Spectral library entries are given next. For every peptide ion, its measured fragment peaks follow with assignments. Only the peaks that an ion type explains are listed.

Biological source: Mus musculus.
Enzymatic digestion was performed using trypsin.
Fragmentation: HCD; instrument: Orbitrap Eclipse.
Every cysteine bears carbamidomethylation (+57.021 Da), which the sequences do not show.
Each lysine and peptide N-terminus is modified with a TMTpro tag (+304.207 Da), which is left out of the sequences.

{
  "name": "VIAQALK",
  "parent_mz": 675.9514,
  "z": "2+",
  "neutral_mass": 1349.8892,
  "mz": [947.620,900.583,834.536,787.499,763.499,759.505,746.473,716.462,688.467,635.441,588.404,564.404,517.367,489.372,451.320,404.283,384.224,376.288,313.187,305.215],
  "h": [0.29,0.21,0.33,0.46,0.17,0.04,0.09,0.42,0.09,0.32,0.38,0.36,0.56,0.07,0.81,1.00,0.04,0.39,0.04,0.45],
  "ion": ["y6","b6","y5","b5","y4","a5","y4-NH3","b4","a4","y3","b3","y2","b2","a2","y1","b1","internal IAQA","a1","internal IAQ","intact tag"]
}
Confidence: 99%

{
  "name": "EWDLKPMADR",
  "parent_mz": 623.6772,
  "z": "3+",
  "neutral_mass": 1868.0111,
  "mz": [1134.662,848.448,847.949,735.363,718.387,640.878,589.276,572.250,567.835,434.257,415.164,406.262,305.215,300.137,175.119],
  "h": [0.11,0.26,0.13,0.64,0.19,0.34,0.71,0.14,0.51,0.34,0.10,0.10,0.47,0.10,1.00],
  "ion": ["y7","b4","b9²⁺","b3","y9²⁺","b5²⁺","y5","y5-NH3","y7²⁺","b1","internal PMAD","a1","intact tag","internal PMA","y1"]
}
Confidence: 99%

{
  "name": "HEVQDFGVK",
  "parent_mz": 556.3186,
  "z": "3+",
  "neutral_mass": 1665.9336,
  "mz": [913.468,869.504,754.477,670.384,642.389,607.409,571.315,550.388,543.321,457.238,451.320,448.725,448.233,442.273,414.278,399.725,335.696,305.214,286.162,244.093,221.640,120.081,110.071],
  "h": [0.06,0.09,0.15,0.25,0.07,0.40,0.58,0.15,0.06,0.38,1.00,0.10,0.06,0.58,0.15,0.15,0.13,0.21,0.66,0.08,0.23,0.18,0.08],
  "ion": ["b5","y5","y4","b3","a3","y3","b2","y2","a2","b5²⁺","y1","b5-NH3²⁺","b5-H2O²⁺","b1","a1","b4²⁺","b3²⁺","intact tag","b2²⁺","internal QD","b1²⁺","imm(F)","imm(H)"]
}
Confidence: 99%

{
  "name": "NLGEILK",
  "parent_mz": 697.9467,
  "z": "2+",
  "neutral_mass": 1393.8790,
  "mz": [976.635,944.571,863.552,831.489,803.494,718.405,701.379,690.410,677.489,589.362,564.404,532.341,504.346,451.320,419.257,391.262,305.214,300.155,187.071,171.113],
  "h": [0.05,0.08,0.07,0.28,0.12,0.99,0.06,0.36,0.10,0.34,0.28,0.26,0.20,0.50,1.00,0.26,0.34,0.18,0.04,0.04],
  "ion": ["y6","b6","y5","b5","a5","b4","b4-NH3","a4","y3","b3","y2","b2","a2","y1","b1","a1","intact tag","internal LGE","internal GE","internal LG"]
}
Confidence: 98%

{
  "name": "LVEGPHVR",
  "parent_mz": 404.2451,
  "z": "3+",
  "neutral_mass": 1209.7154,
  "mz": [793.431,703.431,694.363,676.352,565.320,548.294,517.367,508.299,489.372,418.298,411.246,394.220,390.304,305.214,292.140,283.164,274.187,254.653,206.127,175.119,110.071],
  "h": [0.02,0.01,0.04,0.02,0.08,0.01,0.07,0.04,0.01,0.21,0.06,0.02,0.07,1.00,0.02,0.01,0.04,0.02,0.02,0.06,0.04],
  "ion": ["y7","b4","y6","y6-H2O","y5","y5-NH3","b2","y4","a2","b1","y3","y3-NH3","a1","intact tag","internal GPH","y5²⁺","y2","y4²⁺","y3²⁺","y1","imm(H)"]
}
Confidence: 99%